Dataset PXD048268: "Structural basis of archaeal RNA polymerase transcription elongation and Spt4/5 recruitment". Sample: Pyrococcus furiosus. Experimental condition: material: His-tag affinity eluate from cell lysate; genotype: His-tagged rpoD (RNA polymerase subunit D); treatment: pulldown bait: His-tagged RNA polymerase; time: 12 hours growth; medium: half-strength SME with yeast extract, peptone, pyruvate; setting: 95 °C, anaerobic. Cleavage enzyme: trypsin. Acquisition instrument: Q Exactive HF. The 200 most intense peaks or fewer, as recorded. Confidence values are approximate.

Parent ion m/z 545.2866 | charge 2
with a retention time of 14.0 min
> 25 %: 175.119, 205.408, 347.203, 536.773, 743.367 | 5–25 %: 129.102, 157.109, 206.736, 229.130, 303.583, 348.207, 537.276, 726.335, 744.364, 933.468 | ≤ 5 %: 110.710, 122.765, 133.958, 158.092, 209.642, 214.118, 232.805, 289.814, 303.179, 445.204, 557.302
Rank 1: RGETIADTAR (confidence 90%)
Mods: none
Monoisotopic mass: 1088.5574 Da
Matched intensity: 60%
Cleavages seen: 4 of 9
Source protein: Ornithine carbamoyltransferase, anabolic (argF, Q51742)
Order not shown by the fragments: G2-I5, A6-D7, T8-A9
Fragment assignments: 157.109 y1-H2O, 158.092 y1-NH3, 175.119 y1, 229.130 y2-NH3, 347.203 y3, 348.207 y3 M+1, 445.204 y4-NH3, 536.773 p-NH3++, 537.276 p-NH3++ M+1, 557.302 b5, 726.335 b7-NH3, 743.367 b7, 744.364 b7 M+1, 933.468 y9